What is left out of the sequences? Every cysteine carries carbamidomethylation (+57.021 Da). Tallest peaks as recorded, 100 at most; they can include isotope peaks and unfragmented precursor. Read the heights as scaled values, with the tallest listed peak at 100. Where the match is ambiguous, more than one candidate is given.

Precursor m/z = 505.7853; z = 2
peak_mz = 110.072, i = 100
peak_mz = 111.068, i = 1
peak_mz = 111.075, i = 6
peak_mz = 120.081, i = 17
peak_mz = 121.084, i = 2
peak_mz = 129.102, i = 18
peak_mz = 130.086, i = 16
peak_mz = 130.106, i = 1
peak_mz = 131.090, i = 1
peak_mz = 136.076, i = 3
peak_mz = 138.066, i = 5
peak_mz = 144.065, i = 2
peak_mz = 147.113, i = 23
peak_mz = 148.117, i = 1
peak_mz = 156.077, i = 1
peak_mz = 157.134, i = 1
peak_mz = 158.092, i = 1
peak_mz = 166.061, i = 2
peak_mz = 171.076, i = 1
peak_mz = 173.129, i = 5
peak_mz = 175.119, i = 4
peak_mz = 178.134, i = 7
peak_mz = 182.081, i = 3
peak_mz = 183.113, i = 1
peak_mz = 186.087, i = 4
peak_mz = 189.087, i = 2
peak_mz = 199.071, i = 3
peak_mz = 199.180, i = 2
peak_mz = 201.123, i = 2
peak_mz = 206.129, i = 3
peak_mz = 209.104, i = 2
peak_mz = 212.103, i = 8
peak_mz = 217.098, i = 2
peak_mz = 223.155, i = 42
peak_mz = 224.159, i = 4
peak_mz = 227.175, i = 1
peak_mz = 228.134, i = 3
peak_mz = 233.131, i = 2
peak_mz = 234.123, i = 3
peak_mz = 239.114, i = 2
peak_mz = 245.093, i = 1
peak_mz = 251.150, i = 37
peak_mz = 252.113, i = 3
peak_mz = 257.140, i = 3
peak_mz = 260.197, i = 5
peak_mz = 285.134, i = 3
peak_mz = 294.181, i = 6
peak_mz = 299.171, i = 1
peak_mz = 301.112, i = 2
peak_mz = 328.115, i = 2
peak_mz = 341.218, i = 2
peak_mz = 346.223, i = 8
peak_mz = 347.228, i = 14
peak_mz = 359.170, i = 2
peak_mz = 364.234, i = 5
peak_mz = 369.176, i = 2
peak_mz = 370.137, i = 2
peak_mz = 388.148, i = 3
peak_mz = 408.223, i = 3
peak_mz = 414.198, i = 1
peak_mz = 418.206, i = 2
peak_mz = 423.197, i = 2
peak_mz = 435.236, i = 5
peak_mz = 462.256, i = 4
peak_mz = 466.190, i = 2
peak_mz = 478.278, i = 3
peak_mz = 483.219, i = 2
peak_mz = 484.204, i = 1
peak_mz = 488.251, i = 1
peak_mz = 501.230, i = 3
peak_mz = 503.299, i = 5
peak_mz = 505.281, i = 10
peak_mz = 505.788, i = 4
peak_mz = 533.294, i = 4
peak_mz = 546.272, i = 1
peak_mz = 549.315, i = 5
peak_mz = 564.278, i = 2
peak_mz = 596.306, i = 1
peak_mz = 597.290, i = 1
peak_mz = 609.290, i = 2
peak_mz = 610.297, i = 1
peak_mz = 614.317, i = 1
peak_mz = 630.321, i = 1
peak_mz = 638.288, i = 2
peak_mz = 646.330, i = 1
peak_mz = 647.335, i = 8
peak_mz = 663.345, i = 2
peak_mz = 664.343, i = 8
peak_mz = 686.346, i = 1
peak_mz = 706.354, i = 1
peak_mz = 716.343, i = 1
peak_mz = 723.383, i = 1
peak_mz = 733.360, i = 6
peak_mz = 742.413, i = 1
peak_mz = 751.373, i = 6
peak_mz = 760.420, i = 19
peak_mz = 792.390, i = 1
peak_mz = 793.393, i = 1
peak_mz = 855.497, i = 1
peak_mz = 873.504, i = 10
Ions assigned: 110.072 imm H, 111.075 imm H 13C, 129.102 y1-H2O, 130.086 y1-NH3, 130.106 y1-H2O 13C, 131.090 y1-NH3 13C, 147.113 y1, 148.117 y1 13C, 158.092 int. NA-CO, 173.129 int. SL-CO, 183.113 int. SL-H2O, 186.087 int. NA, 199.180 int. LI-CO, 201.123 int. SL, 223.155 a2, 224.159 a2 13C, 227.175 int. LI, 228.134 int. IN, 251.150 b2, 260.197 y2, 299.171 int. INA, 301.112 int. NAD, 341.218 int. LIN, 346.223 b3-H2O, 347.228 y3, 364.234 b3, 388.148 int. NADS, 414.198 int. INAD, 462.256 y4, 478.278 b4, 505.788 parent 2+, 533.294 y5, 549.315 b5, 646.330 b6-H2O, 647.335 y6, 664.343 b6, 723.383 a7, 733.360 b7-H2O, 742.413 y7-H2O, 751.373 b7, 760.420 y7, 855.497 y8-H2O, 873.504 y8
Sequence: HLINADSLK, 99%
Elemental formula: C44H75N13O14 | Calculated monoisotopic mass: 1009.5556 Da | Error: +0.4 ppm | Matched intensity: 71% | Bond coverage: 8 of 8 | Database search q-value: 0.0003 | Precursor neutral mass: 1009.556 Da | Residues whose order the peaks leave open: none

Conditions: The study covers Spodoptera frugiperda and Trichoplusia ni. Proteolytic enzyme: trypsin. Processing: isotope clusters collapsed and converted to charge 1; other peaks left as measured.